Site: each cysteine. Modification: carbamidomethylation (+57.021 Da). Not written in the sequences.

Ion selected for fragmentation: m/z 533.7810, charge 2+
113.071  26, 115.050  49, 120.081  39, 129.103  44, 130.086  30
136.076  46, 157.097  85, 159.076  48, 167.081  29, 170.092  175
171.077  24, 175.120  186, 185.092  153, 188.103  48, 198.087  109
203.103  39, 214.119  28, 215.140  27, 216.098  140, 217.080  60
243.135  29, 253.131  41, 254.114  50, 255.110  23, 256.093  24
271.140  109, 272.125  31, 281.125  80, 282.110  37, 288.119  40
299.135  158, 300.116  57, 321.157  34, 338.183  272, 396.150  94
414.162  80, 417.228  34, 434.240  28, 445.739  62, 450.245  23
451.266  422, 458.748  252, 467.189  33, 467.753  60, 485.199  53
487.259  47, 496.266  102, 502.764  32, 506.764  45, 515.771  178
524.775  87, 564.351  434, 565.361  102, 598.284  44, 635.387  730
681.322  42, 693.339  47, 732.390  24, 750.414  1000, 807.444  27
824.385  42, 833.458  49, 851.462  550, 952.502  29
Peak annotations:
175.120,y1 +R
338.183,y2 +Y
451.266,y3 +L
564.351,y4 +L
635.387,y5 +A
750.414,y6 +D
851.462,y7 +T
952.502,y8 +T
115.050,b2 +GG
216.098,b3 +T
321.157,y2-NH3
434.240,y3-NH3
833.458,y7-H2O
417.228,y7-H2O^2
467.753,y8-H2O^2
496.266,y9-H2O^2
198.087,b3-H2O
299.135,b4-H2O
414.162,b5-H2O
485.199,b6-H2O
598.284,b7-H2O
188.103,a3
524.775,precursor-H2O^2
159.076,internal-GT
185.092,internal-TT-H2O
203.103,internal-TT
217.080,internal-TD
288.119,internal-TDA
136.076,immonium Y
Ranked matches:
  GGTTDALLYR - confident
PTMs: none; Molecular formula: C46H75N13O16; Error: +1.8 ppm; Cleavages seen: 8 of 9; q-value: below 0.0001; Neutral mass: 1065.547 Da

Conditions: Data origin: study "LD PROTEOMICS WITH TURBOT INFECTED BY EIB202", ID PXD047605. Sample species: Scophthalmus maximus. Sample details: material: liver lipid droplets; time: 48 hours post-injection; treatment: PBS injection (control). The proteins were cleaved with trypsin. Instrument: Q Exactive HF, HCD.